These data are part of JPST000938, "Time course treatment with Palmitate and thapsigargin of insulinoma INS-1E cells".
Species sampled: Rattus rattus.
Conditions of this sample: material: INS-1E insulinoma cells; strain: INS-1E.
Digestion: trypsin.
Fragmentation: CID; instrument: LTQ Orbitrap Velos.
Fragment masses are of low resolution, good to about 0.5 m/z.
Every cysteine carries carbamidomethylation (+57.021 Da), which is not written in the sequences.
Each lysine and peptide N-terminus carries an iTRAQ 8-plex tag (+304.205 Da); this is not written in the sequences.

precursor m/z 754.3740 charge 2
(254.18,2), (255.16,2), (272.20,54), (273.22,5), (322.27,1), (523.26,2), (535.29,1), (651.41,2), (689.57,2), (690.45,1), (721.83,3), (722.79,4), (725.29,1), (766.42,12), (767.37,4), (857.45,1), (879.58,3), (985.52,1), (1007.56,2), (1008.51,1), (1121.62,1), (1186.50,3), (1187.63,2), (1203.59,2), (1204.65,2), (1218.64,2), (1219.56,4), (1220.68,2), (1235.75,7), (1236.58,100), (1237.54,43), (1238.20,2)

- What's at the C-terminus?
  Arginine, written R.

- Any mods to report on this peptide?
  Yes, this peptide has dioxidation on W1.

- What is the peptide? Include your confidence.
  W(diox)QDIQNDPR
Match confidence: 90%
Other contenders: none in contention

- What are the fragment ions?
  254.18 = y2-H2O | 272.20 = y2 | 651.41 = b2 | 766.42 = b3 | 767.37 = b3 isotope | 879.58 = b4 | 1007.56 = b5 | 1008.51 = b5 isotope | 1121.62 = b6 | 1218.64 = b7-H2O | 1219.56 = b7-NH3 | 1220.68 = b7-NH3 isotope | 1236.58 = b7 | 1237.54 = b7 isotope